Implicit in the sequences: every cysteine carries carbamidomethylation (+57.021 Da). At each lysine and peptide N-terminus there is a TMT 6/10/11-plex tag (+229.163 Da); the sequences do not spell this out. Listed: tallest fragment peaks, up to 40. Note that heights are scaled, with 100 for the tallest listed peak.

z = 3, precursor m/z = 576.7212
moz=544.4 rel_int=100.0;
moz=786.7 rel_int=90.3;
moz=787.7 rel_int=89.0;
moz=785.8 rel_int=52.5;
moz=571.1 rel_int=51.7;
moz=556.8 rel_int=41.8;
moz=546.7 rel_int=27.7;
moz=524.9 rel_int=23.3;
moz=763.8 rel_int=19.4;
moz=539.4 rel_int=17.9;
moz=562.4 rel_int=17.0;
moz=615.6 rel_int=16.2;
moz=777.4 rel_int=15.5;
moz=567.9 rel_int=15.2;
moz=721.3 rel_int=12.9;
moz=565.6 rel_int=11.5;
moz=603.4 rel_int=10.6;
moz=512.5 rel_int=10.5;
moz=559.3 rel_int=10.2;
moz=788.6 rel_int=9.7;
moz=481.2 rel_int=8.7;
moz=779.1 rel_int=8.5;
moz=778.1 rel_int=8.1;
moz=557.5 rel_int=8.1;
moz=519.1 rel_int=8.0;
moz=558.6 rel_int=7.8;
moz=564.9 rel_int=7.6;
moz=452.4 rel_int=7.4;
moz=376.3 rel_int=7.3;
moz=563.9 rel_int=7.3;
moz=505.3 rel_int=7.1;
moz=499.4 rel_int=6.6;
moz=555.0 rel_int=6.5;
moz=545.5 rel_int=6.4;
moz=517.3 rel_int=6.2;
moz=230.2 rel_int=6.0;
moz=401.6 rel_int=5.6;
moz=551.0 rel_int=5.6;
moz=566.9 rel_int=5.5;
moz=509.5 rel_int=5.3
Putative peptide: KTLAKPNIR
Assignment confidence: good, 90%
Modified residues: only the fixed ones
Theoretical neutral mass: 1727.1390 Da
Precursor error: +1.6 ppm
Intensity explained: 18%
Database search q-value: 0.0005
Protein's organism: Homo sapiens
Measured neutral mass: 1727.142 Da
Fragment assignments:
499.4 → y_4
401.6 → b_3++ +KTL
615.6 → b_5++ +AK
721.3 → b_7++ +PN
481.2 → b_7+++
777.4 → b_8++ +I
562.4 → y_8-H2O++
559.3 → a_1
571.1 → precursor-H2O+++

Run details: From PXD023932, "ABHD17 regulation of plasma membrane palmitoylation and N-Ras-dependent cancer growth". The sample material stems from Homo sapiens. Recorded for this sample: strain: OCI-AML3; material: cells. Protease used: trypsin. Fragmentation type: CID. Fragment tolerance: 0.5 m/z.